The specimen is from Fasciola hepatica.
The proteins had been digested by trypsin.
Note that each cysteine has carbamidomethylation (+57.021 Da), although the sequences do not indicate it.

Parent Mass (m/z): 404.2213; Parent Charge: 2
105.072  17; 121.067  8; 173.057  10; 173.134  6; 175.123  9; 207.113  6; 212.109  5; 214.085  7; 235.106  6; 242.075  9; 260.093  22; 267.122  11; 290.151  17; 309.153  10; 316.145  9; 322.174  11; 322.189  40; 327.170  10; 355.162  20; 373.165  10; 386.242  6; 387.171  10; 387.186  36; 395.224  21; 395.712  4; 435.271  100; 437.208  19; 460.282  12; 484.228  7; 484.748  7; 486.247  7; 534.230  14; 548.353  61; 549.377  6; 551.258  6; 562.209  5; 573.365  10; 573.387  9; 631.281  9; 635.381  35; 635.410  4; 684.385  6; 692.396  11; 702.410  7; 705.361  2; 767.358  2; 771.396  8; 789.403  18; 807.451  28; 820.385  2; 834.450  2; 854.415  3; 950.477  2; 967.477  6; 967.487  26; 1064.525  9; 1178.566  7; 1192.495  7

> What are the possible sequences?
DGSLLFR
Conf.: almost certain

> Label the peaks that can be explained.
y3 435.271
y4 548.353
y2 322.189
y5 635.381
precursor-18^2 395.224
b4-18 355.162
y6 692.396
b4 373.165
b2 173.057
b3-18 242.075
b5 486.247
precursor-17^2 395.712